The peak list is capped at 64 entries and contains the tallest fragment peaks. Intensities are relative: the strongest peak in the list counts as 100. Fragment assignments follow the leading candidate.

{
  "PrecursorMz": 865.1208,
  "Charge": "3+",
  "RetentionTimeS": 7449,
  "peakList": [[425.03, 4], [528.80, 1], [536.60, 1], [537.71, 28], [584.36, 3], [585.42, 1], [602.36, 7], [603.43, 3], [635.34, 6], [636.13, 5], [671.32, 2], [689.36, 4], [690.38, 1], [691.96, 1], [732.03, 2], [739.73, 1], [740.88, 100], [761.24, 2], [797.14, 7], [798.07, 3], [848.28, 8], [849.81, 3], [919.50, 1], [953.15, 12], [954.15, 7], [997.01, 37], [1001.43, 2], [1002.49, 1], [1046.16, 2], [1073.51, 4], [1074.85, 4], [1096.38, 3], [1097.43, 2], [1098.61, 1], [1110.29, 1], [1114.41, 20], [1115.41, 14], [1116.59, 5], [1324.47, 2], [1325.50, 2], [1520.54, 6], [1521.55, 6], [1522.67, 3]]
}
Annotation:
m/z 848.28: y5
m/z 1073.51: y7
m/z 537.71: y7 2+
m/z 635.34: y9 2+
m/z 740.88: y11 2+
m/z 797.14: y12 2+
m/z 953.15: y15 2+
m/z 997.01: y16 2+
m/z 602.36: b6
m/z 689.36: b7
m/z 1001.43: b10
m/z 1114.41: b11
m/z 1324.47: b13
m/z 1520.54: b15
m/z 1096.38: b11-H2O
m/z 603.43: b6 M+1
m/z 690.38: b7 M+1
m/z 1002.49: b10 M+1
m/z 1115.41: b11 M+1
m/z 1325.50: b13 M+1
m/z 1521.55: b15 M+1
Rank 1: SESAQVSPNTIPLPVPQPNTC[Carbamidomethyl]K[TMT6plex] - almost certain, 99%
Calculated mass: 2592.3420 Da
Mass error: -0.6 ppm
Bonds covered: 7 of 21
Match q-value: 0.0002
Source protein: Fibulin-2 (Fbln2, P37889)
Neutral mass: 2592.341 Da

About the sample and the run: Organism: Mus musculus. The study looks for cell-surface interaction partners of the glycan binding protein galectin-1 in mouse myoblasts, since these interactions influence myogenic differentiation. A proximity labeling (APEX) galectin-1 construct biotinylated nearby proteins, which were enriched on streptavidin and quantified by TMT-multiplexed LC-MS/MS. The sample: strain: C2C12; material: myoblast cells; treatment: APEX-galectin-1 proximity labeling; extract: streptavidin enrichment of biotinylated proteins. Proteolysis was carried out with trypsin. Spectra were acquired by CID fragmentation; the instrument was Orbitrap Fusion. The fragment scans are low resolution (about ±0.5 m/z).